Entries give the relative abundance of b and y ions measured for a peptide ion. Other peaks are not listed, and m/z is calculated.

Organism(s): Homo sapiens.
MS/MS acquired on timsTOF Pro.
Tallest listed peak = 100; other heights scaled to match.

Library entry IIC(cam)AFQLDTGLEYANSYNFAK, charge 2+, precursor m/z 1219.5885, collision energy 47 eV
{387.206, 100} "b3"
{458.243, 51} "b4"
{479.261, 51} "y4"
{733.370, 53} "b6"
{843.400, 10} "y7"
{1077.500, 37} "y9"
{1206.543, 98} "y10"
{1376.648, 11} "y12"

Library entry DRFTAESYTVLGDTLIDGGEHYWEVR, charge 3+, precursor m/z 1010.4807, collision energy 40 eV
{403.230, 23} "y3"
{445.219, 100} "y6²⁺"
{520.251, 45} "b4"
{538.251, 33} "y8²⁺"
{566.762, 70} "y9²⁺"
{585.775, 27} "b10²⁺"
{589.309, 46} "y4"
{624.276, 75} "y10²⁺"
{642.317, 44} "b11²⁺"
{670.828, 80} "b12²⁺"
{720.331, 39} "b6"
{728.341, 53} "b13²⁺"
{737.360, 49} "y12²⁺"
{752.373, 37} "y5"
{778.865, 42} "b14²⁺"
{787.884, 17} "y13²⁺"
{807.363, 44} "b7"
{835.407, 56} "b15²⁺"
{889.432, 35} "y6"
{930.450, 61} "y16²⁺"
{949.463, 43} "b17²⁺"
{970.427, 76} "b8"
{1071.474, 10} "b9"
{1132.517, 34} "y9"
{1155.556, 72} "y20²⁺"
{1170.543, 10} "b10"
{1247.544, 42} "y10"
{1360.628, 9} "y11"

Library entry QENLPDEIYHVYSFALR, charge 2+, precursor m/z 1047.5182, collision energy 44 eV
{359.240, 53} "y3"
{372.151, 100} "b3"
{485.235, 52} "b4"
{506.309, 35} "y4"
{593.341, 43} "y5"
{697.315, 10} "b6"
{756.404, 12} "y6"
{826.358, 45} "b7"
{855.472, 40} "y7"
{939.442, 45} "b8"
{992.531, 67} "y8"
{1155.595, 38} "y9"
{1239.564, 36} "b10"
{1397.721, 31} "y11"
{1609.801, 66} "y13"

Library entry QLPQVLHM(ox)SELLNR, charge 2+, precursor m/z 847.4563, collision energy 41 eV
{289.162, 87} "y2"
{402.246, 40} "y3"
{467.261, 21} "b4"
{515.330, 100} "y4"
{566.330, 70} "b5"
{679.414, 77} "b6"
{731.405, 51} "y6"
{816.473, 77} "b7"
{878.440, 39} "y7"
{1015.499, 37} "y8"
{1128.583, 32} "y9"
{1452.763, 50} "y12"

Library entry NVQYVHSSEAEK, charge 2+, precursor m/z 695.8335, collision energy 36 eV
{342.177, 39} "b3"
{505.241, 22} "b4"
{787.358, 100} "y7"
{828.400, 36} "b7"
{1044.474, 25} "b9"
{1049.490, 31} "y9"
{1115.512, 22} "b10"
{1177.548, 25} "y10"

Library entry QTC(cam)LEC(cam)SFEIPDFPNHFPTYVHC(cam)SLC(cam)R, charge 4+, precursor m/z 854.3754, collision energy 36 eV
{390.144, 48} "b3"
{416.681, 62} "y6²⁺"
{466.215, 69} "y7²⁺"
{503.228, 30} "b4"
{535.266, 25} "y4"
{632.271, 48} "b5"
{646.797, 42} "y10²⁺"
{695.296, 43} "y5"
{720.332, 56} "y11²⁺"
{792.302, 6} "b6"
{832.355, 27} "y6"
{845.883, 36} "y13²⁺"
{879.333, 31} "b7"
{894.409, 27} "y14²⁺"
{931.424, 13} "y7"
{967.943, 31} "y15²⁺"
{988.419, 14} "b16²⁺"
{1026.402, 38} "b8"
{1073.983, 100} "y17²⁺"
{1130.525, 40} "y18²⁺"
{1155.445, 17} "b9"
{1161.004, 40} "b19²⁺"
{1195.046, 34} "y19²⁺"
{1195.535, 38} "y9"
{1268.580, 17} "y20²⁺"
{1292.587, 34} "y10"
{1392.112, 34} "y22²⁺"

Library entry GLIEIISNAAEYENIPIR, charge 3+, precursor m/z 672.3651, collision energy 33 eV
{284.197, 35} "b3"
{288.203, 41} "y2"
{371.216, 7} "y6²⁺"
{385.256, 100} "y3"
{413.239, 62} "b4"
{498.340, 79} "y4"
{526.324, 27} "b5"
{612.383, 26} "y5"
{639.408, 14} "b6"
{688.844, 35} "y12²⁺"
{726.440, 30} "b7"
{741.425, 67} "y6"
{840.483, 26} "b8"
{904.489, 59} "y7"
{911.520, 16} "b9"
{982.557, 35} "b10"
{1033.531, 44} "y8"
{1104.568, 14} "y9"
{1175.605, 19} "y10"
{1376.680, 12} "y12"